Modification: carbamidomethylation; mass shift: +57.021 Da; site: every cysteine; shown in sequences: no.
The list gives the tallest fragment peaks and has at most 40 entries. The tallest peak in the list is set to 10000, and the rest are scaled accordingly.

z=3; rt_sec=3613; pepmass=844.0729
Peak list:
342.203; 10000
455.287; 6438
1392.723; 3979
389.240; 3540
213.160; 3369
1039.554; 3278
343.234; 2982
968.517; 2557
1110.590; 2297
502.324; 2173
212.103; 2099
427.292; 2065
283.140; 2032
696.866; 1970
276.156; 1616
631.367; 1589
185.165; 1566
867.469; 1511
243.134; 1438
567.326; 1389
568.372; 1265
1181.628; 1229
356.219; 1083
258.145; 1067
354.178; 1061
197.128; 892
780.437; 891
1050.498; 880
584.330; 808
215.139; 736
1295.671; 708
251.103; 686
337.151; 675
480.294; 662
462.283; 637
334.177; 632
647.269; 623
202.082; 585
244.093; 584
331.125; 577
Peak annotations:
y3 +PVK	343.234
y4 +H	480.294
y5 +S	567.326
y7 +NV	780.437
y8 +S	867.469
y9 +T	968.517
y10 +A	1039.554
y11 +A	1110.590
y12 +A	1181.628
y13 +N	1295.671
y14 +P	1392.723
y14++	696.866
b3 +GLY	334.177
y4-H2O	462.283
b6-NH3	647.269
internal APN	283.140
internal SNE	331.125
internal APNA	354.178
Ranking:
1. GLYSNEAGMGSAPNAAATSNVSHPVK, probability 90%
PTMs: none; Formula: C106H168N32O38S; Theoretical neutral mass: 2529.1918 Da; Intensity explained: 39%; Cleavages seen: 12 of 25; Precursor neutral mass: 2529.197 Da

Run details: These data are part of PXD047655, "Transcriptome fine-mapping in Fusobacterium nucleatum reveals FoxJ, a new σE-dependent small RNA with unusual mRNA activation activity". Source organism: Fusobacterium nucleatum subsp. nucleatum ATCC 23726. Experimental condition: strain: ATCC 23726; material: cells; genome: NZ_CP028109.1. enzyme=trypsin. Peptides were fragmented with HCD and the spectra were recorded on Orbitrap Fusion.